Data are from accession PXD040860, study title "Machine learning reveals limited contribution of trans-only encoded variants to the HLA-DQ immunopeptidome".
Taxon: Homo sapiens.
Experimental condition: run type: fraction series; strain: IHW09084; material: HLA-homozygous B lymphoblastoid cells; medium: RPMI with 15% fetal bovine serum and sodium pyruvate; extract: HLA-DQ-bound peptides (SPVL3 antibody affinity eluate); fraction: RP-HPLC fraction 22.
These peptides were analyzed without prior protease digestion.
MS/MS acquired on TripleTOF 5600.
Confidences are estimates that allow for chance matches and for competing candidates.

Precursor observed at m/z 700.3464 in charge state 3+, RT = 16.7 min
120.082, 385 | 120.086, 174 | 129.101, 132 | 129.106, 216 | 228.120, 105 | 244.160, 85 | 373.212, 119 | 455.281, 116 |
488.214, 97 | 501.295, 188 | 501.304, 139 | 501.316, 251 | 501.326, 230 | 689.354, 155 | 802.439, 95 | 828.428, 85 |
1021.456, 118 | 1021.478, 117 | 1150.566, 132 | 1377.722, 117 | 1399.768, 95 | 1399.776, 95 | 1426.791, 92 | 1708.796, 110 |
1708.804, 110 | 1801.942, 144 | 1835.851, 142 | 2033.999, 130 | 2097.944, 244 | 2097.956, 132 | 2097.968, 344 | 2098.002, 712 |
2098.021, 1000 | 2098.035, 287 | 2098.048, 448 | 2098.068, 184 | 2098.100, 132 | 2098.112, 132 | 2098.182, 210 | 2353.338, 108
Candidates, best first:
  FDKNLALFEEEM(+15.99)DTRPK, probability 90%
Mods: oxidation on M12 | Elemental formula: C92H143N23O31S | Precursor error: +6.3 ppm | Intensity explained: 18% | Bonds covered: 6 of 16 | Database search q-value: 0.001 | Protein: Solute carrier family 12 member 6 (SLC12A6, Q9UHW9) | Position in protein: 129-145 | Species: Homo sapiens | Precursor neutral mass: 2098.017 Da | Residues the ladder does not order: F1-K3, N4-A6, F8-E9, E10-D13, T14-R15, P16-K17
Matched peaks:
120.082, 385 imm F | 120.086, 174 none | 129.101, 132 y(1)-H2O | 129.106, 216 none | 228.120, 105 none | 244.160, 85 y(2) | 373.212, 119 none | 455.281, 116 none |
488.214, 97 b(4)-NH3 | 501.295, 188 none | 501.304, 139 none | 501.316, 251 y(4) | 501.326, 230 none | 689.354, 155 b(6) | 802.439, 95 b(7) | 828.428, 85 none |
1021.456, 118 y(8) | 1021.478, 117 none | 1150.566, 132 none | 1377.722, 117 none | 1399.768, 95 none | 1399.776, 95 none | 1426.791, 92 none | 1708.796, 110 none |
1708.804, 110 y(14) | 1801.942, 144 none | 1835.851, 142 none | 2033.999, 130 none | 2097.944, 244 none | 2097.956, 132 none | 2097.968, 344 none | 2098.002, 712 none |
2098.021, 1000 none | 2098.035, 287 none | 2098.048, 448 none | 2098.068, 184 none | 2098.100, 132 none | 2098.112, 132 none | 2098.182, 210 none | 2353.338, 108 none